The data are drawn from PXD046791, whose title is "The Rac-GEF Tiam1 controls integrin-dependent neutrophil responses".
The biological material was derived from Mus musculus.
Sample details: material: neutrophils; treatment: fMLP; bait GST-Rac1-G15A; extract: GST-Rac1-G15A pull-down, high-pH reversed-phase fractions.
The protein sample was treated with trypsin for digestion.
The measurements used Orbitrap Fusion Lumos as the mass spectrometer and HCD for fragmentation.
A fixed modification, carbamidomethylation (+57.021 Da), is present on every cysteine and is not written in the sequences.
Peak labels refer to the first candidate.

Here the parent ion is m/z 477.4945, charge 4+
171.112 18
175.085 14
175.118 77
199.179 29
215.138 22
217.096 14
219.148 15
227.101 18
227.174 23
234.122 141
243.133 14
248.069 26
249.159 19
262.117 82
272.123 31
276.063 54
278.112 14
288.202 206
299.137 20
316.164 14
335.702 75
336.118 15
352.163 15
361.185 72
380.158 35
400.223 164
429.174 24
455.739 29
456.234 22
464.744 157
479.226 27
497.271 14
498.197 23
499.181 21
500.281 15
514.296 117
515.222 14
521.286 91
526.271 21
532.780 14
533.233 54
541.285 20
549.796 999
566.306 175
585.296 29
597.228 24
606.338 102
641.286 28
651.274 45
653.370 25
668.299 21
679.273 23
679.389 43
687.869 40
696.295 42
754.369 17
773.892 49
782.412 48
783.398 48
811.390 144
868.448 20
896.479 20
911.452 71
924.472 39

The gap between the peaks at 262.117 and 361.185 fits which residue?
The peaks are 99.068 apart, matching valine (V) with residue mass 99.068.

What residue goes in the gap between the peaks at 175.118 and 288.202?
For a gap of 113.084, the match is leucine or isoleucine (L/I), with residue mass 113.084.

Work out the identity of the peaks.
171.112 internal-LG; 175.118 y1; 215.138 internal-LE-CO; 227.101 internal-PE; 234.122 a2; 243.133 internal-LE; 262.117 b2; 272.123 internal-VGD; 288.202 y2; 335.702 y5++; 336.118 internal-GDY; 361.185 b3; 400.223 y6++; 455.739 y7-H2O++; 456.234 y7-NH3++; 464.744 y7++; 497.271 y4-NH3; 514.296 y4; 515.222 b5-H2O; 521.286 y8++; 533.233 b5; 541.285 y9-NH3++; 549.796 y9++; 606.338 y10++; 653.370 y5-NH3; 668.299 a6; 679.273 b6-NH3; 687.869 y11++; 696.295 b6; 773.892 y13++; 782.412 y6-NH3; 911.452 y7-NH3

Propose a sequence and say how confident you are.
NFVGDYLGLEERPELR (prob. 0.99)

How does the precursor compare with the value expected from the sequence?
The error is -5.0 ppm, given a calculated m/z of 477.4969.

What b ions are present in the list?
b2, b3, b5 and b6.

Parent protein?
Myosin IF (Myo1f, Q8CG29), residues 738 to 753.